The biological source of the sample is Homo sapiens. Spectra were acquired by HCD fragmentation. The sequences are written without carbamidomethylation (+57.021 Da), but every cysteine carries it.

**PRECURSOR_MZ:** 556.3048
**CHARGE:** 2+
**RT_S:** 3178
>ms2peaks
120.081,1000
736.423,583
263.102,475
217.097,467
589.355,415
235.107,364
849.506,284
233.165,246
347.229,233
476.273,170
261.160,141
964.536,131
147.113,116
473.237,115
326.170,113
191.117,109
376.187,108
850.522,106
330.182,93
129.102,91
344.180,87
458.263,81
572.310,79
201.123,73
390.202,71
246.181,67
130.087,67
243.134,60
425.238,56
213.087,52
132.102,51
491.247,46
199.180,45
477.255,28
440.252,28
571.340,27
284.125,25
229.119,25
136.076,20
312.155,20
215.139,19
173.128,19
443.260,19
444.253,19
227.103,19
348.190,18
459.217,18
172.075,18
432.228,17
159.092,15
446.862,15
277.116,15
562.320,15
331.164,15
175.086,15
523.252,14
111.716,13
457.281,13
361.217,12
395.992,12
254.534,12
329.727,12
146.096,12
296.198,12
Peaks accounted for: 120.081 [immonium F], 736.423 [y6], 263.102 [b2], 589.355 [y5], 235.107 [a2], 849.506 [y7], 233.165 [int. IF-CO], 347.229 [y3], 476.273 [y4], 261.160 [int. IF], 964.536 [y8], 147.113 [y1], 326.170 [int. LET-H2O], 376.187 [b3], 129.102 [y1-H2O], 344.180 [int. LET], 458.263 [y4-H2O], 201.123 [int. TV], 390.202 [int. FLE], 246.181 [y2], 130.087 [y1-NH3], 243.134 [int. LE], 491.247 [int. FLET], 571.340 [y5-H2O], 229.119 [int. DI], 215.139 [int. LE-CO], 173.128 [int. TV-CO], 348.190 [a3], 523.252 [b4]
Sequence: FDIFLETVK (0.99)
Molecular formula: C54H82N10O15 | Theoretical neutral mass: 1110.5961 Da | Share of listed intensity explained: 76% | Bonds covered: 8 of 8 | Measured neutral mass: 1110.595 Da